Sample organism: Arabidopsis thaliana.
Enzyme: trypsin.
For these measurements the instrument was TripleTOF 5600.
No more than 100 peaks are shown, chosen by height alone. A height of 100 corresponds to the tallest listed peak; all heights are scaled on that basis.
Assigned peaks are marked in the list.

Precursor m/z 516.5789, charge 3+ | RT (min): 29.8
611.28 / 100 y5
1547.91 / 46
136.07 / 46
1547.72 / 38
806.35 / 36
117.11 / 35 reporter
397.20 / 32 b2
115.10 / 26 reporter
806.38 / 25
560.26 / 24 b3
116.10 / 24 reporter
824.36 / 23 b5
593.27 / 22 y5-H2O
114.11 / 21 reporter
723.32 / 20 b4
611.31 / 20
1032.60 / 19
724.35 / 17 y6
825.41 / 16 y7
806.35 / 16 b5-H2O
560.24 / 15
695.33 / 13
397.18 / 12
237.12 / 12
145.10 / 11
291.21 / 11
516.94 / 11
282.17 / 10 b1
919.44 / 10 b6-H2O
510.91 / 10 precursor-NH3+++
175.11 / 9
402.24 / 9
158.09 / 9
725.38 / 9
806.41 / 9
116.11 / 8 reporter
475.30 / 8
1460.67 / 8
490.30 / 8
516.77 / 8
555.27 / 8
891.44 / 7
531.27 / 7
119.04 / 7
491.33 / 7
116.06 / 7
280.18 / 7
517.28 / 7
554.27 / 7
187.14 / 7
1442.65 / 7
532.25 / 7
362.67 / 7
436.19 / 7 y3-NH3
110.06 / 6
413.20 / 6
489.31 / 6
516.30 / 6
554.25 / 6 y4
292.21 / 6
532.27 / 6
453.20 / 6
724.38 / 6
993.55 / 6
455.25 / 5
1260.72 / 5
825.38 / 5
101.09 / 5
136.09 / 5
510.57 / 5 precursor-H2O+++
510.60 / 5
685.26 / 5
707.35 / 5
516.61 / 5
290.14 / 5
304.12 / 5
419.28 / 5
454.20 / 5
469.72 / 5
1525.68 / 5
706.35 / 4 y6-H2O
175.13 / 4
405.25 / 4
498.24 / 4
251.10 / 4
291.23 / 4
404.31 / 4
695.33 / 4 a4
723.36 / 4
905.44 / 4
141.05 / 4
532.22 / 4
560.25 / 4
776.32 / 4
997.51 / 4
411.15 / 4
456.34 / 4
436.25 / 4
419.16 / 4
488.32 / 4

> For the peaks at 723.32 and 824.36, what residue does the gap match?
A difference of 101.04 is observed; it matches threonine (T), residue mass 101.05.

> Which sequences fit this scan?
[iTRAQ4plex]-HDYYTIGTYDR
Chance of being right: 99%
Other possibilities: none